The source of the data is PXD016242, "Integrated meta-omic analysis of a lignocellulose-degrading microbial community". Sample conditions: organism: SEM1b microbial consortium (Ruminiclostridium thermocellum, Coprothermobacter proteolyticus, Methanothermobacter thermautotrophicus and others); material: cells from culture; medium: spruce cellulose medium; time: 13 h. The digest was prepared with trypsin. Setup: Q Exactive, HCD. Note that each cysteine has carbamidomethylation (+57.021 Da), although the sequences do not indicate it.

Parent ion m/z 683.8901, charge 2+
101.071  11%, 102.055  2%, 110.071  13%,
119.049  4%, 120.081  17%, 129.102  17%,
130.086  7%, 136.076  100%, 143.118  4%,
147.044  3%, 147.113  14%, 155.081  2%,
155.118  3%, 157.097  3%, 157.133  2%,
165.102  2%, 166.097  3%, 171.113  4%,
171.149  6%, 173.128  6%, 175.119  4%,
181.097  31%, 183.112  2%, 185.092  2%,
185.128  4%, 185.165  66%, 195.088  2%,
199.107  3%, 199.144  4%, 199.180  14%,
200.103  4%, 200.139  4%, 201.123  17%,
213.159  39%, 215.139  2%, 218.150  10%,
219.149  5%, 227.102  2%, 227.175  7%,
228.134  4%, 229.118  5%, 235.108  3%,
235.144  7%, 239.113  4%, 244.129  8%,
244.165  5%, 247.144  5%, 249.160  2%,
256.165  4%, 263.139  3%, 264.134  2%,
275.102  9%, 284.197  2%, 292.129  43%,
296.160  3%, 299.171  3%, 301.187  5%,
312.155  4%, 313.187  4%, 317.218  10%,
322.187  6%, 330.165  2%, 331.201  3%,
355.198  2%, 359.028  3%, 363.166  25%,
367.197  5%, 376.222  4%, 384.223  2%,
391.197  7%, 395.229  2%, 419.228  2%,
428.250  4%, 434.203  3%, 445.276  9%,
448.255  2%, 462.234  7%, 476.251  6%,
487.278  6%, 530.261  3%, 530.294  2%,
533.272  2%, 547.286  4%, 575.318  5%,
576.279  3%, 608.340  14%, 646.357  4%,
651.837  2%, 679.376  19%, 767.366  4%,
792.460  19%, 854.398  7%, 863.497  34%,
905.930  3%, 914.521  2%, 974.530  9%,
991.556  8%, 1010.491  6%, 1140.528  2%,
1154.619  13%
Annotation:
immonium Q 101.071
y1-H2O 129.102
y1-NH3 130.086
immonium Y 136.076
int. VA-CO 143.118
y1 147.113
int. AL-CO 157.133
int. VA 171.113
int. AL 185.128
a2 185.165
int. QA 200.103
y2-H2O 200.139
y2-NH3 201.123
b2 213.159
y2 218.150
int. QV 228.134
int. AY 235.108
int. VY-CO 235.144
int. ALA 256.165
int. VY 263.139
int. YQ-CO 264.134
int. YQ 292.129
int. QVA 299.171
int. QAL 313.187
y3 317.218
int. YQA 363.166
b3 376.222
int. QALA 384.223
int. VYQ 391.197
int. ALAY 419.228
y4-NH3 428.250
y4 445.276
int. VYQA 462.234
int. YQAL 476.251
b5 575.318
y5 608.340
y6 679.376
y7 792.460
y8 863.497
y9-NH3 974.530
y9 991.556
y10 1154.619
First choice: IVYQALAYQVAK (confidence 99%)
Mods: none; Protein match: Probable butyrate kinase (buk, F4LS10); Organism: Tepidanaerobacter acetatoxydans; Neutral mass: 1365.766 Da; Residues whose order the peaks leave open: I1-V2